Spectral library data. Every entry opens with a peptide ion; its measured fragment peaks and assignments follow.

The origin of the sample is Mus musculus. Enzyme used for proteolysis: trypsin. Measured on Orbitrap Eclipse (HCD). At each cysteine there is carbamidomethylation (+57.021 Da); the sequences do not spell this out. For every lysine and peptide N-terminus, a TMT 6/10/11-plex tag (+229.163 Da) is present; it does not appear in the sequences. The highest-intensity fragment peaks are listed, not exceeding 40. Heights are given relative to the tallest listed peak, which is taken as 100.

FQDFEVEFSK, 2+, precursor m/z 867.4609
110.071 (24.72)
120.081 (11.21) <Imm-F>
124.087 (5.29)
136.076 (7.73)
173.150 (5.47)
175.119 (5.12)
176.160 (5.71)
181.572 (7.84)
186.153 (5.54)
188.159 (8.40)
230.170 (100.00) <intact tag>
248.181 (14.17)
273.212 (3.87)
331.218 (4.95)
349.243 (9.80) <a1>
376.276 (27.15) <y1>
377.238 (12.98) <b1>
463.308 (8.08) <y2>
475.344 (4.23)
478.286 (3.77)
505.297 (6.08) <b2>
610.376 (8.80) <y3>
620.324 (24.98) <b3>
732.412 (3.96)
739.416 (5.06) <y4>
767.392 (5.86) <b4>
768.396 (5.94)
838.486 (4.37) <y5>
839.490 (5.87)
869.443 (4.96)
896.434 (12.01) <b5>
897.437 (14.50)
913.591 (4.32)
996.505 (6.20)
1115.599 (4.62)
1124.544 (4.66) <b7>
1125.548 (9.21)
1230.628 (4.09)
1576.785 (3.94)
1579.799 (4.22)
Estimated probability: 99%

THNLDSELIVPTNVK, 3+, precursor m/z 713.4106
110.071 (25.78) <Imm-H>
120.081 (20.21)
136.076 (23.52)
166.114 (15.60)
173.150 (9.20)
175.086 (8.54)
175.119 (24.26)
181.576 (11.10)
230.170 (100.00) <intact tag>
243.109 (11.72)
248.181 (17.98)
273.212 (11.65)
291.663 (28.76) <b3^2>
331.219 (12.98) <b1>
334.208 (9.28)
344.213 (15.32)
345.197 (9.60)
348.206 (12.13) <b4^2>
359.213 (8.76)
376.276 (52.69) <y1>
405.719 (47.29) <b5^2>
415.250 (13.51)
440.230 (26.64) <b6-H2O^2>
449.235 (22.61) <b6^2>
468.277 (16.33) <b2>
475.344 (17.14) <y2>
499.759 (12.35)
502.283 (10.14)
504.751 (32.93) <b7-H2O^2>
513.756 (41.97) <b7^2>
582.320 (13.92) <b3>
589.387 (18.38) <y3>
662.313 (15.36)
690.435 (19.93) <y4>
787.487 (60.74) <y5>
810.431 (20.02) <b5>
1026.504 (34.64) <b7>
1087.469 (10.10)
1088.473 (10.14)
1139.588 (16.50) <b8>
Estimated probability: 99%

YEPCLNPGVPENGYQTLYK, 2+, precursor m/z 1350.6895
136.076 (6.73) <Imm-Y>
155.081 (5.58) <PG internal>
176.160 (5.00)
181.574 (6.03)
186.153 (5.29)
188.159 (9.56)
199.108 (4.86) <EP-CO internal>
212.103 (5.71) <NP internal>
227.103 (7.78) <EP internal>
230.096 (6.65) <PC-CO internal>
230.170 (100.00) <intact tag>
258.091 (14.69) <PC internal>
335.135 (4.50) <NGY internal>
341.146 (7.97) <PEN internal>
365.239 (26.49) <a1>
369.123 (9.00)
371.175 (6.53) <PCL internal>
376.276 (26.51) <y1>
393.234 (39.62) <b1>
398.167 (5.98) <PENG internal>
485.218 (7.45) <PCLN internal>
494.281 (28.78) <a2>
516.209 (5.56)
522.276 (58.59) <b2>
533.236 (9.09)
539.339 (19.15) <y2>
549.287 (6.88)
619.329 (5.23) <b3>
652.423 (9.69) <y3>
688.350 (4.78)
751.365 (19.86) <a4>
753.471 (7.75) <y4>
779.359 (18.18) <b4>
864.448 (11.21) <a5>
892.444 (6.98) <b5>
978.491 (5.15) <a6>
1006.486 (15.75) <b6>
1160.560 (4.31) <b8>
1161.563 (4.56) <b8 13C>
1442.753 (4.27)
Estimated probability: 99%

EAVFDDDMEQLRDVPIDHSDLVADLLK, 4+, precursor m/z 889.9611
110.071 (71.24) <Imm-H>
120.081 (10.27) <Imm-F>
181.572 (24.48)
225.098 (16.72) <HS internal>
230.170 (65.77) <intact tag>
253.093 (19.36) <DH internal>
322.114 (9.92) <DHS-H2O internal>
326.171 (13.67) <PID internal>
331.217 (12.82) <a1>
340.125 (18.35) <DHS internal>
359.212 (22.44) <b1>
376.275 (79.59) <y1>
430.249 (21.62) <b2>
455.151 (12.93) <DHSD internal>
489.359 (44.51) <y2>
529.318 (33.98) <b3>
602.443 (49.54) <y3>
665.288 (13.31) <PIDHSD internal>
676.386 (8.42) <b4>
717.470 (34.25) <y4>
788.507 (67.68) <y5>
791.413 (18.82) <b5>
847.056 (10.11)
847.391 (19.51)
853.060 (15.38) <b20^3>
853.394 (51.03)
887.574 (23.38) <y6>
897.413 (45.07) <b13^2>
906.439 (18.71) <b6>
946.947 (23.97) <b14^2>
947.448 (41.38) <b14^2 13C>
995.973 (13.20)
1021.466 (35.89) <b7>
1038.519 (12.84)
1052.017 (10.55) <b16^2>
1052.516 (21.41) <b16^2 13C>
1109.528 (42.68) <b17^2>
1110.030 (100.00) <b17^2 13C>
1202.717 (8.80) <y9>
1281.547 (10.41) <b9>
Estimated probability: 99%

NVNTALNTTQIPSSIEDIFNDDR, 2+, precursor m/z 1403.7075
120.081 (6.46) <Imm-F>
158.092 (10.27) <y1-NH3>
173.150 (6.74)
175.119 (49.15) <y1>
181.572 (17.03)
188.160 (9.51)
230.170 (100.00) <intact tag>
254.113 (7.73)
273.119 (9.01) <y2-NH3>
273.212 (6.95)
290.146 (47.53) <y2>
301.243 (10.15)
316.218 (15.98) <a1>
329.239 (13.13)
344.213 (70.07) <b1>
376.276 (8.61)
415.287 (19.18) <a2>
443.281 (25.42) <b2>
502.189 (7.12) <y4-NH3>
545.313 (24.19)
557.324 (39.87) <b3>
602.333 (13.92)
614.345 (7.63)
629.277 (18.53) <PSSIED internal>
630.376 (19.63) <a4>
640.361 (7.48) <b4-H2O>
645.376 (12.78)
658.371 (32.01) <b4>
666.282 (7.26) <y5>
673.371 (28.83)
701.412 (10.00) <a5>
729.408 (34.67) <b5>
779.366 (38.65) <y6>
786.454 (19.52)
814.499 (6.49) <a6>
842.491 (16.02) <b6>
885.522 (10.68)
894.393 (6.60) <y7>
956.535 (12.29) <b7>
1407.633 (16.80) <y12>
Estimated probability: 99%